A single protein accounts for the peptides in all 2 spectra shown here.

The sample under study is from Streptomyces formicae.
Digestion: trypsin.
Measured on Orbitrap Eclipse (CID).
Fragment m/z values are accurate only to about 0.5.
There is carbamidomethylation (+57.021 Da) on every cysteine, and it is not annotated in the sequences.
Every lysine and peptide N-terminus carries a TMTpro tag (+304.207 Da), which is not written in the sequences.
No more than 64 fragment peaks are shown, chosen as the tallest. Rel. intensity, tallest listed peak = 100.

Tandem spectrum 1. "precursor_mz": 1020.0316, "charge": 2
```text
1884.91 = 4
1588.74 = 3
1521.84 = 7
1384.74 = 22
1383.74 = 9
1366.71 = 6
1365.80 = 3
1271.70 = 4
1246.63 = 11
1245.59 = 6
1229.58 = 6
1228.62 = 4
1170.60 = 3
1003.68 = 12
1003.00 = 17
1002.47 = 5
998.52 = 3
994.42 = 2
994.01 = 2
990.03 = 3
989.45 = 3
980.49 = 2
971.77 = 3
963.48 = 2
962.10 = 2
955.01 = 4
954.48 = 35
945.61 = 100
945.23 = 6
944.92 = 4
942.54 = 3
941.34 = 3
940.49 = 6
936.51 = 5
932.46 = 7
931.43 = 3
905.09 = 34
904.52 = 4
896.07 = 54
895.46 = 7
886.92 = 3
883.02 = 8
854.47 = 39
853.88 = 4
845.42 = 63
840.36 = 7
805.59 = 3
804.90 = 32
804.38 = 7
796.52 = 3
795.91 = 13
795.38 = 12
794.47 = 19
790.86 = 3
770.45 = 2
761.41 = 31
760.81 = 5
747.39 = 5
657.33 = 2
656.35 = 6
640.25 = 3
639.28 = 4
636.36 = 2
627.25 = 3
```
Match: FNLDFGGNTLHSVTVN
P(correct): 99%
Fragment annotation: y6-17 639.28; y6 656.35; y6 13C 657.33; b4 794.47; b4 13C 795.38; b12^2 804.90; b15^2 954.48; b6-18 980.49; b6 998.52; y12-17 1228.62; y12 1245.59; b10-18 1365.80; b10-17 1366.71; b10 1383.74

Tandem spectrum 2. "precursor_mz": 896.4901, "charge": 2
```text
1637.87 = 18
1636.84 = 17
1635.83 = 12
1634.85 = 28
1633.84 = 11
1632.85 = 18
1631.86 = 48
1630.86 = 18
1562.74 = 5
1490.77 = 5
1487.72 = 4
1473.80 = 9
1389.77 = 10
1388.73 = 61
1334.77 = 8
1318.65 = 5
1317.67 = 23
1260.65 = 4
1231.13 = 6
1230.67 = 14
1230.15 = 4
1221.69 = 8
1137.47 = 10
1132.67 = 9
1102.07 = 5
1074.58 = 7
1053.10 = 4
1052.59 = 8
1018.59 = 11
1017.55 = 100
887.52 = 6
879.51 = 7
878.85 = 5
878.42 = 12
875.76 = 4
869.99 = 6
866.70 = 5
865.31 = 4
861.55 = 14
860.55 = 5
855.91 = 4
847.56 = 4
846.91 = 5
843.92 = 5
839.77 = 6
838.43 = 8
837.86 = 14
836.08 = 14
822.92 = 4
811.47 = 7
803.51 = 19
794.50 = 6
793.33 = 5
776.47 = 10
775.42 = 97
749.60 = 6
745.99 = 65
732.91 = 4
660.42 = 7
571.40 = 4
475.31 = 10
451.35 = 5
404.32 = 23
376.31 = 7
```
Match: VAGQDLEGFLRPW
P(correct): 99%
Fragment annotation: a1 376.31; b1 404.32; b2 475.31; y4 571.40; b4 660.42; b11^2 745.99; y6 or b5 775.42; a6 860.55; y8 1017.55; y8 13C 1018.59; b8 1074.58; y9 1132.67; b9 1221.69; y10 1260.65; y11 1317.67; y11 13C 1318.65; b10 1334.77; y12 1388.73; y12 13C 1389.77; b11-17 1473.80; b11 1490.77

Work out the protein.
Aminopeptidase N (KY5_1178, A0A291Q3X4).

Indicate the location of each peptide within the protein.
FNLDFGGNTLHSVTVN (95-110), VAGQDLEGFLRPW (459-471).

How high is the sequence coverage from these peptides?
They account for 29 of the protein's 492 residues (6%).